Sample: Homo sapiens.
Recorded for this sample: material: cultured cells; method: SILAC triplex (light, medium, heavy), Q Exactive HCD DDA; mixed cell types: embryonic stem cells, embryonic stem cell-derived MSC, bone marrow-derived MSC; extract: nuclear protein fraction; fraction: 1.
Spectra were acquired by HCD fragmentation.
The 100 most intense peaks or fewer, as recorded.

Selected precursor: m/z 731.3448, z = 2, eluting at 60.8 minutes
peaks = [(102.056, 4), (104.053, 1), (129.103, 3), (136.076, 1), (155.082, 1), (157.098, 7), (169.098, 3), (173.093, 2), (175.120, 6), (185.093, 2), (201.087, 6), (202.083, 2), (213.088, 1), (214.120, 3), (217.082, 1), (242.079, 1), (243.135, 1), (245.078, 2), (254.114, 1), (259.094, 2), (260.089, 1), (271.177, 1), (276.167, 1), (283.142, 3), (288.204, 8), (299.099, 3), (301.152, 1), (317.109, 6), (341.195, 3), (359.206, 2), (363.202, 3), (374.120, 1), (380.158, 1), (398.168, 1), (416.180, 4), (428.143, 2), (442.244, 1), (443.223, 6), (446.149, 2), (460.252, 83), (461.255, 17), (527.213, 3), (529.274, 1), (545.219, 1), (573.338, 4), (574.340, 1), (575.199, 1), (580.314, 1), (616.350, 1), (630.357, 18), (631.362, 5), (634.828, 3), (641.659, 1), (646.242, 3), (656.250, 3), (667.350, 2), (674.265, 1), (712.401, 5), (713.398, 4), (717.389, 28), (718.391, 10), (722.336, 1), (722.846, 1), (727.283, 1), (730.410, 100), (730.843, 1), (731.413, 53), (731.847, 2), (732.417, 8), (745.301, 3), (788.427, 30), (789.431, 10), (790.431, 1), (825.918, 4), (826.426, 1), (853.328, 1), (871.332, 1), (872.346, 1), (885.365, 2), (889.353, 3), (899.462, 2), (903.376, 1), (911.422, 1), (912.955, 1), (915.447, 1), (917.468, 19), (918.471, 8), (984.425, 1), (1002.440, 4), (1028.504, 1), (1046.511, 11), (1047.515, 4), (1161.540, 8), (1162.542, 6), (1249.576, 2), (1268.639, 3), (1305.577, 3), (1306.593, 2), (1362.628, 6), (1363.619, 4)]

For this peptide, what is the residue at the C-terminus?
T = threonine.

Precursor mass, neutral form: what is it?
Applying (m/z − 1.00728) × 2 yields 1460.675 Da.

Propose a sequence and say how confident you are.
{"VGGSDEEASGIPSRT": 0.99}

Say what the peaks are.
276.17 is y2 | 363.20 is y3 | 460.25 is y4 | 573.34 is y5 | 630.36 is y6 | 717.39 is y7 | 788.43 is y8 | 917.47 is y9 | 1046.51 is y10 | 1161.54 is y11 | 1362.63 is y14 | 157.10 is b2 | 214.12 is b3 | 301.15 is b4 | 416.18 is b5 | 545.22 is b6 | 674.27 is b7 | 745.30 is b8 | 889.35 is b10 | 1002.44 is b11 | 102.06 is y1-H2O | 442.24 is y4-H2O | 443.22 is y4-NH3 | 899.46 is y9-H2O | 1028.50 is y10-H2O | 283.14 is b4-H2O | 398.17 is b5-H2O | 527.21 is b6-H2O | 656.25 is b7-H2O | 727.28 is b8-H2O | 984.43 is b11-H2O | 129.10 is a2 | 722.34 is precursor-H2O²⁺ | 173.09 is EA-CO internal | 185.09 is PS internal | 201.09 is EA internal | 202.08 is GGS internal | 217.08 is DE-CO internal | 242.08 is GSD-H2O internal | 245.08 is DE internal | 259.09 is EE internal | 260.09 is GSD internal | 317.11 is GGSD internal | 341.20 is PSR internal | 374.12 is DEE internal | 461.26 is y4 13C | 574.34 is y5 13C | 631.36 is y6 13C | 718.39 is y7 13C | 789.43 is y8 13C | 790.43 is y8 13C2 | 918.47 is y9 13C | 1047.52 is y10 13C | 1162.54 is y11 13C